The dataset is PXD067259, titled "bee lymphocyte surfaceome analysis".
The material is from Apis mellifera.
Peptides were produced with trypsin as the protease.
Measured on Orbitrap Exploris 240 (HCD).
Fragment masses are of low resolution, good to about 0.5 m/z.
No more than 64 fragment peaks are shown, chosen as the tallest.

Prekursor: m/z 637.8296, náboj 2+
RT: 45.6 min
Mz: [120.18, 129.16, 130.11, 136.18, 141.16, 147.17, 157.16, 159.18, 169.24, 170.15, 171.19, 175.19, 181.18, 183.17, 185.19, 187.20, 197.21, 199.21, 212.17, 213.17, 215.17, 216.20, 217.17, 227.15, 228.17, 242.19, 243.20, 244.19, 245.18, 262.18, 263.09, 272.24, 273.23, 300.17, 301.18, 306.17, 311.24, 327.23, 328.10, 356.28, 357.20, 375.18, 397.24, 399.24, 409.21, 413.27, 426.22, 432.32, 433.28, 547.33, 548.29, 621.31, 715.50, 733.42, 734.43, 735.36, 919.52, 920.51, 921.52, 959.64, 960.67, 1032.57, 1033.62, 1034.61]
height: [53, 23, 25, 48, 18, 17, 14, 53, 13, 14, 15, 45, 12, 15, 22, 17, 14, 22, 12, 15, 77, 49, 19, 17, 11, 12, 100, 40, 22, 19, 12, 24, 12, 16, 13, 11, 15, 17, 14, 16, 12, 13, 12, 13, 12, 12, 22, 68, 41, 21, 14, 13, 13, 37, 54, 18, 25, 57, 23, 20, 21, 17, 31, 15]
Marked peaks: 175.19: y1 +R, 262.18: y2 +S, 375.18: y3 +I, 432.32: y4 +G, 547.33: y5 +D, 733.42: y6 +W, 919.52: y7 +W, 1032.57: y8 +I, 243.20: b2 +LE, 356.28: b3 +I, 157.16: y1-H2O, 215.17: a2, 159.18: W immonium
Match: LEIWWDGISR
Chance of being right: 99%
Modifications: none
Theoretical neutral mass: 1273.6455 Da
Error: -0.7 ppm
Explained intensity: 32%
Cleavages seen: 8 of 9
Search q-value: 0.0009
Protein: Hemocytin isoform X1 (LOC411597, A0A7M7GRN2)
Species: Apis mellifera
Precursor neutral mass: 1273.645 Da
Peptide ends: one end was not made by the enzyme